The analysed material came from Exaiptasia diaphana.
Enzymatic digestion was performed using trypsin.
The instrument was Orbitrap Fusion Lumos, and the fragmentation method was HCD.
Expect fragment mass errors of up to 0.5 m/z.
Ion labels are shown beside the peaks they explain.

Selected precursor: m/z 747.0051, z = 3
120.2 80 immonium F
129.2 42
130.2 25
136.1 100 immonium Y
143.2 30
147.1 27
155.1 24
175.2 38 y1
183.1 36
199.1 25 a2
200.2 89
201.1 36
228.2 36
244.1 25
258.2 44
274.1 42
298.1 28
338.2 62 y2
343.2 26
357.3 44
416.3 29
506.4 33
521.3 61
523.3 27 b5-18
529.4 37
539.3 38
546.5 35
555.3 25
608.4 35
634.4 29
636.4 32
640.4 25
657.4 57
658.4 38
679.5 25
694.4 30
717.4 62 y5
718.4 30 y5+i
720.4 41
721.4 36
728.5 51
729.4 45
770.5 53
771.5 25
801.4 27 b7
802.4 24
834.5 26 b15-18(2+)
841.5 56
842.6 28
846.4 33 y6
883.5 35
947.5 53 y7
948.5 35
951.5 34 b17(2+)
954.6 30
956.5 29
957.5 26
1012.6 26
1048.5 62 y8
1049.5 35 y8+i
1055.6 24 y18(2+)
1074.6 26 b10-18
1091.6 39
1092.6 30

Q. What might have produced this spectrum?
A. EPPC[Carbamidomethyl]GLFFGSVTTEYTDYR
Match confidence: 99%
Alternatives: none close

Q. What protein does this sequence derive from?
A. Uncharacterized protein (A0A913Y8F6), residues 190 to 208.